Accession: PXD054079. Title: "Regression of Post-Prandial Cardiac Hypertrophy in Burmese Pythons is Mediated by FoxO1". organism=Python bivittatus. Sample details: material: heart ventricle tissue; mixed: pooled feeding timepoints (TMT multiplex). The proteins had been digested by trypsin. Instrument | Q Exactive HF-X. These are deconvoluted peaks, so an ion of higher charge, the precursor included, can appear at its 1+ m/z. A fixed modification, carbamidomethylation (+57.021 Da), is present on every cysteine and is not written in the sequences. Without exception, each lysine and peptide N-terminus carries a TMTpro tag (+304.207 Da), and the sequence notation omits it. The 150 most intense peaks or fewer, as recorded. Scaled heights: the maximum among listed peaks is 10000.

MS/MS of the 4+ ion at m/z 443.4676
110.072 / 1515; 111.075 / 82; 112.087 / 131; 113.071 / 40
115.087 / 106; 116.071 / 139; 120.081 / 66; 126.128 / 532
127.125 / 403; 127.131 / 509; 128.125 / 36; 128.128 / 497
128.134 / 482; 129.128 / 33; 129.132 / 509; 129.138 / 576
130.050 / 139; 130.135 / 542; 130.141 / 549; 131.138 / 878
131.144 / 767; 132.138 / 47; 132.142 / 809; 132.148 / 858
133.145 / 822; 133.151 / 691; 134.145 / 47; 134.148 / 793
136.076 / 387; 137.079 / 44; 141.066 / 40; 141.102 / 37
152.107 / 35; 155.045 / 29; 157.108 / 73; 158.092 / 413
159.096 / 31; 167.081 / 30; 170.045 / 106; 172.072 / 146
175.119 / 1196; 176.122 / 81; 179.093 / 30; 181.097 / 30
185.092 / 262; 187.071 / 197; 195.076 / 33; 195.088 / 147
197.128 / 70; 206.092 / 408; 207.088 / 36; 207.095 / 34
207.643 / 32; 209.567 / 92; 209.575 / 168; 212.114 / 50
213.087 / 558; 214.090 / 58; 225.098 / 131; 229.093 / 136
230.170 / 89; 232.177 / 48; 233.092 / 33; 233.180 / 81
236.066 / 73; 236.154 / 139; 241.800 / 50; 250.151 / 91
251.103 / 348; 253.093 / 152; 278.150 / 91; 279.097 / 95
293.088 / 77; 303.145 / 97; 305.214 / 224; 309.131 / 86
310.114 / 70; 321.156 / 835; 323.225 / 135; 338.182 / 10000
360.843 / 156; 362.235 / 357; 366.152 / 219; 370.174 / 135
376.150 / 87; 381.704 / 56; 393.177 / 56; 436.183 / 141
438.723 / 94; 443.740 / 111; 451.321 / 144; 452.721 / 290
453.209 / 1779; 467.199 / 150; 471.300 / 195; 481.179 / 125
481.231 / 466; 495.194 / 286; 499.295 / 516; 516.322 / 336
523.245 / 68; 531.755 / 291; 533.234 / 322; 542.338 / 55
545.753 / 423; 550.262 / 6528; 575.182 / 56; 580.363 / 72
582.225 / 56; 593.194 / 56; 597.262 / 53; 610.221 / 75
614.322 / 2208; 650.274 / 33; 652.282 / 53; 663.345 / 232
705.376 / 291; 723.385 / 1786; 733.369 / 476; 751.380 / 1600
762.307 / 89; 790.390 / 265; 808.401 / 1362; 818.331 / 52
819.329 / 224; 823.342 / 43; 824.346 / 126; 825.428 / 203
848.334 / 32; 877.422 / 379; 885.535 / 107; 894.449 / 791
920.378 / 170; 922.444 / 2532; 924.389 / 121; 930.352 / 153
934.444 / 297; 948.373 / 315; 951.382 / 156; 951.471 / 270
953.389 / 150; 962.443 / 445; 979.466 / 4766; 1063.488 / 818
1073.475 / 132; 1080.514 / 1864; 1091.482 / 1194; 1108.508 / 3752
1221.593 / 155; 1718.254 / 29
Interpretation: GHDHGNGELPDYR
Chance of being right: 99%
Close rivals: nothing close
Mods: only the fixed ones; Molecular formula: C69[13C]7H112N22[15N]2O25; Calculated monoisotopic mass: 1769.8406 Da; Matched intensity: 88%; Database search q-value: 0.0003; Protein match: NADH dehydrogenase [ubiquinone] 1 beta subcomplex subunit 3 (NDUFB3, A0A9F2KVY0); Species: Python bivittatus; Observed mass: 1769.841 Da
Annotated peaks: {"338.182": "y2", "550.262": "y4", "979.466": "b7", "1108.508": "b8", "922.444": "b6", "614.322": "b3", "1080.514": "a8", "723.385": "a4", "453.209": "y3", "751.380": "b4", "110.072": "Imm-H", "808.401": "b5", "175.119": "y1", "1091.482": "b8-17", "131.138": "reporter ion", "132.148": "reporter ion", "321.156": "y2-17", "133.145": "reporter ion", "132.142": "reporter ion", "134.148": "reporter ion", "894.449": "a6", "131.144": "reporter ion", "133.151": "reporter ion", "129.138": "reporter ion", "213.087": "internal-PD", "130.141": "reporter ion", "130.135": "reporter ion", "126.128": "reporter ion", "499.295": "b2", "129.132": "reporter ion", "127.131": "reporter ion", "128.128": "reporter ion", "128.134": "reporter ion", "733.369": "b4-18", "481.231": "b7-18^2", "962.443": "b7-17", "545.753": "b8-18^2", "158.092": "y1-17", "127.125": "reporter ion", "136.076": "Imm-Y", "362.235": "b1", "251.103": "internal-DY-28", "533.234": "y4-17", "452.721": "b6-18^2", "951.471": "a7", "790.390": "b5-18", "185.092": "internal-PD-28", "663.345": "y5", "305.214": "tag ion", "366.152": "internal-HGNG", "187.071": "internal-GE", "471.300": "a2", "1221.593": "b9", "253.093": "internal-HD", "195.088": "internal-HG", "172.072": "internal-GN", "436.183": "y3-17", "229.093": "internal-GNG", "370.174": "b8^3", "225.098": "internal-HD-28", "112.087": "Imm-R-17", "279.097": "internal-DY", "250.151": "b2^2", "376.150": "internal-PDY", "309.131": "internal-HGN", "111.075": "Imm-H isotope", "176.122": "y1 isotope", "157.108": "y1-18", "310.114": "internal-DHG", "214.090": "internal-PD isotope", "134.145": "reporter ion", "132.138": "reporter ion", "137.079": "Imm-Y isotope", "128.125": "reporter ion", "129.128": "reporter ion", "159.096": "y1-17 isotope"}